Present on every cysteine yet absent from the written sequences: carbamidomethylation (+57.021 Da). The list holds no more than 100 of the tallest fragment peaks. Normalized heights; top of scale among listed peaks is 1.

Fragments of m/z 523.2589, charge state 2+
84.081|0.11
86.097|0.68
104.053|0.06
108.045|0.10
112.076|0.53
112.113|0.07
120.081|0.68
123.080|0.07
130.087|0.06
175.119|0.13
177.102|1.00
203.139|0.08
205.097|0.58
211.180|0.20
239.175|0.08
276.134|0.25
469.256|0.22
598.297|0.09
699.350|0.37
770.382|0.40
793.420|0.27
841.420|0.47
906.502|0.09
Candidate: GFAATEFFR
How sure: 99%
Molecular formula: C50H68N12O13 | Calculated mass: 1044.5029 Da | Bonds covered: 6 of 8 | Protein match: MKIAA4127 protein (Bltp3a, Q570Z6) | Residues: 716-724
Interpreted peaks: imm F at 120.081, y1 at 175.119, a2 at 177.102, b2 at 205.097, b3 at 276.134, y3 at 469.256, y4 at 598.297, y5 at 699.350, y6 at 770.382, y7 at 841.420

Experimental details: The biological material was derived from Mus musculus. The sample: material: whole brain lysate immunoprecipitate; treatment: control IgG IP; extract: gel plug in-gel tryptic digest. The proteins had been digested by trypsin. The spectra were recorded on Q Exactive Plus.